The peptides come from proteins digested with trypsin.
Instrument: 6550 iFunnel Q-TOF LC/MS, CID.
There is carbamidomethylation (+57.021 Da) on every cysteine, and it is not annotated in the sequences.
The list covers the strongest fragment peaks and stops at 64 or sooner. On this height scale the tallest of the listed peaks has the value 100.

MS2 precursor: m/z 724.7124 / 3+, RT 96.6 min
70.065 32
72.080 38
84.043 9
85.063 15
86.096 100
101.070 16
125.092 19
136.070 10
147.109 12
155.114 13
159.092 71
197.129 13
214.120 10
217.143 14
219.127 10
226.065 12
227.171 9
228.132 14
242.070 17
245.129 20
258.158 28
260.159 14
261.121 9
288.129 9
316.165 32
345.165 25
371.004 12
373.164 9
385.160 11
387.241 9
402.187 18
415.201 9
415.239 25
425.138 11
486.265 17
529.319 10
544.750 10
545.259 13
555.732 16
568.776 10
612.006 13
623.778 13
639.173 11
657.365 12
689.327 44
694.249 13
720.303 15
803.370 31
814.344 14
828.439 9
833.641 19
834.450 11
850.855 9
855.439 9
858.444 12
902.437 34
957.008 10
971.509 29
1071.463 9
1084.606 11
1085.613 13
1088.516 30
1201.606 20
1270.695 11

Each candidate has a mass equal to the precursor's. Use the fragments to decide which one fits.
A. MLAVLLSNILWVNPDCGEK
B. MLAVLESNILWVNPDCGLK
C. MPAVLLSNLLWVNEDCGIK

Final answer: B, MLAVLESNILWVNPDCGLK. Matched fragment ions of the b and y series: 3 for A, 15 for B and 0 for C.

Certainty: 0.99
Peak annotations: imm P (70.065) | imm V (72.080) | imm E-H2O (84.043) | imm L/I (86.096) | imm W (159.092) | internal VN (214.120) | internal NI (228.132) | b2 (245.129) | y5-NH3++ (288.129) | b3 (316.165) | y6++ (345.165) | a4 (387.241) | y7++ (402.187) | b4 (415.239) | b6 (657.365) | y6 (689.327) | y7 (803.370) | b8 (858.444) | y8 (902.437) | b9 (971.509) | b10 (1084.606) | b10 isotope (1085.613) | y9 (1088.516) | y10 (1201.606) | b11 (1270.695)